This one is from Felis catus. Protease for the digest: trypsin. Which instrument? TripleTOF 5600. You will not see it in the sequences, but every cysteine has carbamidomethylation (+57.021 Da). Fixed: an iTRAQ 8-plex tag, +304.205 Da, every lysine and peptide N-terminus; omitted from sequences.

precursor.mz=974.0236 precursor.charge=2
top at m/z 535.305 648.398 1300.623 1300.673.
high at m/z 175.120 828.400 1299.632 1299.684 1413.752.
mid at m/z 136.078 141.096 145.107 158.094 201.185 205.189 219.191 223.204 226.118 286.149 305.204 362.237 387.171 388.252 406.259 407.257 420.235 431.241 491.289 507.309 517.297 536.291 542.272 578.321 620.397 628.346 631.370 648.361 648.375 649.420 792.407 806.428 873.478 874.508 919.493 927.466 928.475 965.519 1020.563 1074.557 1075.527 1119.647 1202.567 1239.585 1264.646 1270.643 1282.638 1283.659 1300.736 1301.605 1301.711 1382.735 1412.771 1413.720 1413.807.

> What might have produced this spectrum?
TELPQFVSYFQQR
Confidence in the match: firm

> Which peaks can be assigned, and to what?
535.305: b2, 648.398: b3, 1299.632: y10, 828.400: y6, 175.120: y1, 620.397: a3, 507.309: a2, 1119.647: b7, 406.259: b1, 965.519: precursor-NH3 2+, 136.078: imm Y, 1074.557: y8, 158.094: y1-NH3, 1020.563: b6, 517.297: b2-H2O, 431.241: y3, 286.149: y2-NH3, 1282.638: y10-NH3, 927.466: y7

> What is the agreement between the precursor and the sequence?
The calculated m/z equals 974.0175; accordingly, the error equals +6.3 ppm.